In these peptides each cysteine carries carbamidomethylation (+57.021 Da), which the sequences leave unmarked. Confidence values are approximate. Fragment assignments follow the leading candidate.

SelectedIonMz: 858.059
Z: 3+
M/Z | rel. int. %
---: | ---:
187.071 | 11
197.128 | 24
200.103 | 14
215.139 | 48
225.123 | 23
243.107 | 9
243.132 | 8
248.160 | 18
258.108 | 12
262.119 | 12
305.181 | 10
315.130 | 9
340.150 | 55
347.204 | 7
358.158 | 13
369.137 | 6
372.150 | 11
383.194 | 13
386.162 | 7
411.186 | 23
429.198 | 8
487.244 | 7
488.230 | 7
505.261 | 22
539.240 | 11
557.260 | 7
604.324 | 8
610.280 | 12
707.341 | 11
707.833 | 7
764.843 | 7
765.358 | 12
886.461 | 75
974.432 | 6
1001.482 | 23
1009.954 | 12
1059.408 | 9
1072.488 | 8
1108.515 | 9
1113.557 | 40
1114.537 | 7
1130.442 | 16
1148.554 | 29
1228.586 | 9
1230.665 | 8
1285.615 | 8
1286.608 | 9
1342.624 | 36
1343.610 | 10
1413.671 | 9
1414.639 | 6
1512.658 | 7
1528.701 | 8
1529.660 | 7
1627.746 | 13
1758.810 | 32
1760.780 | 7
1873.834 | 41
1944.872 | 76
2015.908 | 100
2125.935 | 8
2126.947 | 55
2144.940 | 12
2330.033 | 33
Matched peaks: 2015.908 [y19], 1944.872 [y18], 886.461 [y8], 340.150 [b3-H2O], 2126.947 [y20-NH3], 215.139 [a2], 1873.834 [y17], 1342.624 [y12], 2330.033 [y22], 1758.810 [y16], 1148.554 [y10], 411.186 [b4-H2O], 225.123 [b2-H2O], 1001.482 [y9], 505.261 [y4], 248.160 [y2], 200.103 [int AQ], 358.158 [b3], 258.108 [int QE], 610.280 [b6-H2O], 707.341 [y13(2+)], 187.071 [int DA], 539.240 [b5-H2O], 1286.608 [y11 M+1], 315.130 [int DAQ], 1413.671 [y13], 1528.701 [y14], 604.324 [y5], 243.132 [b2], 1072.488 [y20(2+)], 429.198 [b4], 1285.615 [y11], 557.260 [b5], 488.230 [y4-NH3]
Candidate sequences:
  ELDAQAADMVDAGHFDPNAVQETK: 99%
Mods: none; Molecular formula: C108H166N30O41S; Calculated mass: 2571.1547 Da; Protein match: Spectrin beta chain (NEMVEDRAFT_v1g165235, A7S1C0); Residues: 1418-1441; Taxon: Nematostella vectensis; Neutral mass: 2571.155 Da; Residues whose order the peaks leave open: E1-L2, M9-V10, P17-A19, Q21-E22, T23-K24

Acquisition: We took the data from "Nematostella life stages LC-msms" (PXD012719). Sample from Nematostella vectensis. The proteins had been digested by trypsin. These spectra were measured on Q Exactive. Peaks come from MaxQuant's processed lists, in which most multiply charged fragments are given as 1+.